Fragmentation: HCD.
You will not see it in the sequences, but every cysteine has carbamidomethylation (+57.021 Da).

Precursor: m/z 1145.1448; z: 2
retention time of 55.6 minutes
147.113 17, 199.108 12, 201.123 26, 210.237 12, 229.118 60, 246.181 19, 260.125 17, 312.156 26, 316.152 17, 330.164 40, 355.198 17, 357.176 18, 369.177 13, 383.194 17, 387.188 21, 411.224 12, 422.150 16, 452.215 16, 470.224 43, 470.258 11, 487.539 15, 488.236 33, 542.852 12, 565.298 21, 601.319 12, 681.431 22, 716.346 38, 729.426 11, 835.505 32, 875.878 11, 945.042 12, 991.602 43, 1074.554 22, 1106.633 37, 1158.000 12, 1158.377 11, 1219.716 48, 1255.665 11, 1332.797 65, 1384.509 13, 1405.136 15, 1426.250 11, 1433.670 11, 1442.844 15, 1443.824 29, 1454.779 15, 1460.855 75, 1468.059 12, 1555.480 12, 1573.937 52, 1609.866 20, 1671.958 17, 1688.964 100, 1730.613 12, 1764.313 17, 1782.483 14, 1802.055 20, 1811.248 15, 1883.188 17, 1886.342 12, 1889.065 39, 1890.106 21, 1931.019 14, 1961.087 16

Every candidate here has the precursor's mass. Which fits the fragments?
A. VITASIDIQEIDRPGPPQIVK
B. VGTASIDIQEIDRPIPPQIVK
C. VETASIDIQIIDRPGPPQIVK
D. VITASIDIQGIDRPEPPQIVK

C
b and y ion matches: 9 for A, 5 for B, 21 for C and 4 for D.

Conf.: confident
Ion assignments: 147.113 = y1, 201.123 = a2, 229.118 = b2, 246.181 = y2, 260.125 = int TAS, 312.156 = b3-H2O, 316.152 = int SID, 330.164 = b3, 357.176 = int DIQ, 383.194 = b4-H2O, 387.188 = int ASID, 470.224 = b5-H2O, 470.258 = int IDIQ, 488.236 = b5, 601.319 = b6, 681.431 = y6, 716.346 = b7, 835.505 = y8, 945.042 = y17^2, 991.602 = y9, 1106.633 = y10, 1219.716 = y11, 1332.797 = y12, 1442.844 = y13-H2O, 1443.824 = y13-NH3, 1454.779 = b13, 1460.855 = y13, 1573.937 = y14, 1671.958 = y15-NH3, 1688.964 = y15, 1802.055 = y16, 1889.065 = y17, 1931.019 = b18